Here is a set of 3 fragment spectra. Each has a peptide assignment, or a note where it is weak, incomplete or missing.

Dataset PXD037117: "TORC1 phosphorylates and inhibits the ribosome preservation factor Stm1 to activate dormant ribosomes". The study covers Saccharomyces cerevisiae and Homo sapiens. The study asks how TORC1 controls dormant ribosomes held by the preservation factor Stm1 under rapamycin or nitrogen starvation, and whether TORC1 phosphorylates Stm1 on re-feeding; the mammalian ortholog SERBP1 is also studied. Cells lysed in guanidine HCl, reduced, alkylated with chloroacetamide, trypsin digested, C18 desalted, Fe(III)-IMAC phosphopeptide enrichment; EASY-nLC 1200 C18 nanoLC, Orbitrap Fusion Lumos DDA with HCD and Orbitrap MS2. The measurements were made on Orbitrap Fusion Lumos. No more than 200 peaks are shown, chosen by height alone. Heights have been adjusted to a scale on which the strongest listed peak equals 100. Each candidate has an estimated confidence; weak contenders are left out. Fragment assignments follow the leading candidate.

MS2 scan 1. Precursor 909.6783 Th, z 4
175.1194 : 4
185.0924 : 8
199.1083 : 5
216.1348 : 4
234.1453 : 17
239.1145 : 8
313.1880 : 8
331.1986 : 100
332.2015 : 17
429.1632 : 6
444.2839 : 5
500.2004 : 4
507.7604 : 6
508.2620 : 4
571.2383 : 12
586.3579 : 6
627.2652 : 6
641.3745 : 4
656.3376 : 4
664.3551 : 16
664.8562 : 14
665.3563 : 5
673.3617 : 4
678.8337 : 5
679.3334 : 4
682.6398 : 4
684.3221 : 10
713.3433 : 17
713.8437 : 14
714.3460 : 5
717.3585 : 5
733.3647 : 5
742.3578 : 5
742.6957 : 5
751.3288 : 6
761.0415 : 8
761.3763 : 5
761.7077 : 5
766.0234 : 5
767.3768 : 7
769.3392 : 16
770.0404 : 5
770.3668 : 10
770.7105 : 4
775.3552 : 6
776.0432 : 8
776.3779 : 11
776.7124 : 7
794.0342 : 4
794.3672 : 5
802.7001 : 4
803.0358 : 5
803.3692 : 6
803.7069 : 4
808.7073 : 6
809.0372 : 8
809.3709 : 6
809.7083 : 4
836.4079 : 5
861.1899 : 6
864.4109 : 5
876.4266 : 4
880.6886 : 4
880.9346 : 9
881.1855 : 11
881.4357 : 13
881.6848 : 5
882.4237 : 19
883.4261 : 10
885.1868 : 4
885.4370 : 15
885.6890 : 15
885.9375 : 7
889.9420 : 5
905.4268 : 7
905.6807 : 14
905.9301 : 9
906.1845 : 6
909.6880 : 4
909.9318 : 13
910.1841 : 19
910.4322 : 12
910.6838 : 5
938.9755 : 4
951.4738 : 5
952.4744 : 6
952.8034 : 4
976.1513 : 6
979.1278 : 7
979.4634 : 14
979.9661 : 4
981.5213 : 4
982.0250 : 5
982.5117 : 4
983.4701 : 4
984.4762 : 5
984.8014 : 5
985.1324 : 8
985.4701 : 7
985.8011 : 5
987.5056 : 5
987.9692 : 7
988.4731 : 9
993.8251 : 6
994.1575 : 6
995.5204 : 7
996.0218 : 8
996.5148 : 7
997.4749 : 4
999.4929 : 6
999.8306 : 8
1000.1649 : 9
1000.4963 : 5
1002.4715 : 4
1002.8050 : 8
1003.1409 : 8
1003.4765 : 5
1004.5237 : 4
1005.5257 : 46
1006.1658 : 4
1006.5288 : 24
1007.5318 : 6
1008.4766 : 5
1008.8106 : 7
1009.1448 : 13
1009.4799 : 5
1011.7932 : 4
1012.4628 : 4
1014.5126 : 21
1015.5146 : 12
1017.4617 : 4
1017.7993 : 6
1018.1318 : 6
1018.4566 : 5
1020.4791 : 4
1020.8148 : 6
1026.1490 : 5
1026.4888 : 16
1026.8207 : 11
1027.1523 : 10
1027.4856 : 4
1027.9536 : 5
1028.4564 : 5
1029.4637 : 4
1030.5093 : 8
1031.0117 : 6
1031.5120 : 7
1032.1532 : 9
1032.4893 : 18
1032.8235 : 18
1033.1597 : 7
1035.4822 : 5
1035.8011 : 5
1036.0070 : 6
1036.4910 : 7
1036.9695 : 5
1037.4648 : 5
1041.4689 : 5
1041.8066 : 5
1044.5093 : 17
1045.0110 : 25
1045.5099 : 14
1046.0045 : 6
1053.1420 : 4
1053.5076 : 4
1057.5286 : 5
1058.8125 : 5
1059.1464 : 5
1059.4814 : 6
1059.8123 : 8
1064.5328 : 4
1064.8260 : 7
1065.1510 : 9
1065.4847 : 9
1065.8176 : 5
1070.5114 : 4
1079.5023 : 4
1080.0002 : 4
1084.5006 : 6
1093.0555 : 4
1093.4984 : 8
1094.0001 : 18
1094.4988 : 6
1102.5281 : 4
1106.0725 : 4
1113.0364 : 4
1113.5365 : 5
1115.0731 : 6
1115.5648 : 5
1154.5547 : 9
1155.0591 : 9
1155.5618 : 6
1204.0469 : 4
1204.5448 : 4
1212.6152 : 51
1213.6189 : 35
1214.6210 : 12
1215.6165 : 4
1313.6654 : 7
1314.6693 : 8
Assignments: nothing assigned
Assignment: not identified
Neutral mass: 3634.684 Da

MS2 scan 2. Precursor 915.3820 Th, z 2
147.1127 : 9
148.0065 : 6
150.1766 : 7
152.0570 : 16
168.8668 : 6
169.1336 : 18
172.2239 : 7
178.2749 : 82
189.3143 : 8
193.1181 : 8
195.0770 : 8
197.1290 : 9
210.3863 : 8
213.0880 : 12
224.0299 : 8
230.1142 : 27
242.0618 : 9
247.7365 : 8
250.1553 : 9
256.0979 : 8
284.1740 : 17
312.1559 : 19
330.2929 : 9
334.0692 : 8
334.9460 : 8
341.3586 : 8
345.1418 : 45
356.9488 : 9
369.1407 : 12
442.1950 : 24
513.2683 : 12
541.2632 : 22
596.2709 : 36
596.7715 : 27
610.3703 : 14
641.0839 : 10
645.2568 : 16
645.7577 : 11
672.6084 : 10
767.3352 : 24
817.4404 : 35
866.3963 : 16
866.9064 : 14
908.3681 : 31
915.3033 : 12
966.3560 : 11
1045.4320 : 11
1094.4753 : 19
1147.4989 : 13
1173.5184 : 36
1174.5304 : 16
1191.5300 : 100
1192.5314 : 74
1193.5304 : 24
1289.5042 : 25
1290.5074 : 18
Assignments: y1 147.1127 | y2 284.1740 | y8 966.3560 | y11 1289.5042 | y11 2+ 645.2568 | b2 230.1142 | b3 345.1418 | b4 442.1950 | b5 541.2632 | y7-H3PO4 767.3352 | y10-H3PO4 1094.4753 | y11-H3PO4 1191.5300 | y11-H3PO4 2+ 596.2709 | b2-NH3 213.0880 | a5 513.2683 | precursor-H3PO4 2+ 866.3963 | internal-PV-CO 169.1336 | internal-PV 197.1290 | internal-DPV 312.1559 | y11-H3PO4 2+ M+1 596.7715 | y11 2+ M+1 645.7577 | precursor-H3PO4 2+ M+1 866.9064 | y11-H3PO4 M+1 1192.5314 | y11-H3PO4 M+2 1193.5304 | y11 M+1 1290.5074
Assignment: TQDPVPPETPSDS(ph)DHK [low]; alternatively TQDPVPPETPS(ph)DSDHK [low]; alternatively TQDPVPPET(ph)PSDSDHK [very low]
Neutral mass: 1828.749 Da

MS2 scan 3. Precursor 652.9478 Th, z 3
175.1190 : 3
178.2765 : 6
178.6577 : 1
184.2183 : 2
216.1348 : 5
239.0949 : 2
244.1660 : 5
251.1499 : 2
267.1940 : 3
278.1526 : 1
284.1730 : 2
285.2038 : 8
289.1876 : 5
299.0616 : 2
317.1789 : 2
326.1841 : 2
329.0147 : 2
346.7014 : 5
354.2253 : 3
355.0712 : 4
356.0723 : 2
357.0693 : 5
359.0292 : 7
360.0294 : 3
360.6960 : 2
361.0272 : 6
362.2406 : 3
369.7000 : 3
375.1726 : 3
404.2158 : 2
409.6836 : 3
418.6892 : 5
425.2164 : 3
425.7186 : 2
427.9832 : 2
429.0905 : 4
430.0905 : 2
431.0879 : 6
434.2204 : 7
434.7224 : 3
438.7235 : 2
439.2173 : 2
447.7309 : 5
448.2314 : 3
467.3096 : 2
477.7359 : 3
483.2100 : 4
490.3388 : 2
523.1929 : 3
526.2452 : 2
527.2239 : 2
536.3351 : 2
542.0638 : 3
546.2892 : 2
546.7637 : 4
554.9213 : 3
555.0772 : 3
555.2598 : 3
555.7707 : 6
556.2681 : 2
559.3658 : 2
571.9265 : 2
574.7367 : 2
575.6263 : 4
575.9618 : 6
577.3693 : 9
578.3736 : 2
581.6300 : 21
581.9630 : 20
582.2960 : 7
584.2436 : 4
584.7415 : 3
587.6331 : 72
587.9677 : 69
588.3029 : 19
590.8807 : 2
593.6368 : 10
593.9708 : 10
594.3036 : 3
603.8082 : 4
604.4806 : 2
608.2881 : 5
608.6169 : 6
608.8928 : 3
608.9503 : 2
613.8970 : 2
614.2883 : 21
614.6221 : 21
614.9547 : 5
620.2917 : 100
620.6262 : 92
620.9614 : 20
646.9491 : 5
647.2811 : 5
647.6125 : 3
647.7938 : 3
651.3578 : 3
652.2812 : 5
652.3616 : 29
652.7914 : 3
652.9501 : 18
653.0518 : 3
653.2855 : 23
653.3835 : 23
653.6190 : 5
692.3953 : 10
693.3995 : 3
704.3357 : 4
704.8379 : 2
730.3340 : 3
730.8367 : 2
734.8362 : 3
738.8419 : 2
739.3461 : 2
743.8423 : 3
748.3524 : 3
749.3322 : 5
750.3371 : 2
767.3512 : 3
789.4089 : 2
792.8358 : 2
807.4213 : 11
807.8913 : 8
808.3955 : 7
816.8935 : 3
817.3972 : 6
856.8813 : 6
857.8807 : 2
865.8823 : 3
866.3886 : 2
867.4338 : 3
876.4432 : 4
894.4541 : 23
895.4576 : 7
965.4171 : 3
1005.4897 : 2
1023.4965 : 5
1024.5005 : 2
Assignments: nothing assigned
Assignment: unassigned
Neutral mass: 1955.822 Da